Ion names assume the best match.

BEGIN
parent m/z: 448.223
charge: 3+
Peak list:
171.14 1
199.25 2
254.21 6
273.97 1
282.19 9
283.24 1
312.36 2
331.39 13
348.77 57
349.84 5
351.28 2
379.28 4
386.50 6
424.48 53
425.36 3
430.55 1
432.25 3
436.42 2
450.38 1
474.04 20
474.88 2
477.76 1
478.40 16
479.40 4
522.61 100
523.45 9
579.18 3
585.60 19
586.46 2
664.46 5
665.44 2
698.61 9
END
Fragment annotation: y2 +HR (312.36); y5^2 +DSF (331.39); y6^2 +W (424.48); y7^2 +V (474.04); y8^2 +P (522.61); y8^3 (348.77); y9^3 +L (386.50); b3-H2O (282.19); b4-H2O (379.28); b5-H2O (478.40); b5-H2O iso1 (479.40)
Best candidate: EGLPVWDSFHR, probability 99%
Mods: none; Formula: C62H87N17O17; Matched intensity: 78%; Bonds covered: 6 of 10; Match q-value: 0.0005; Protein: Cyclase (SELMODRAFT_84519, D8R2X0); Species: Selaginella moellendorffii; Precursor neutral mass: 1341.647 Da

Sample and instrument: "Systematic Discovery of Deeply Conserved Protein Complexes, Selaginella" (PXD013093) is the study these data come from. The sample was taken from Selaginella moellendorffii. Proteolytic enzyme: trypsin. Acquisition was done on Orbitrap Fusion Lumos. Fragment m/z values are accurate only to about 0.5.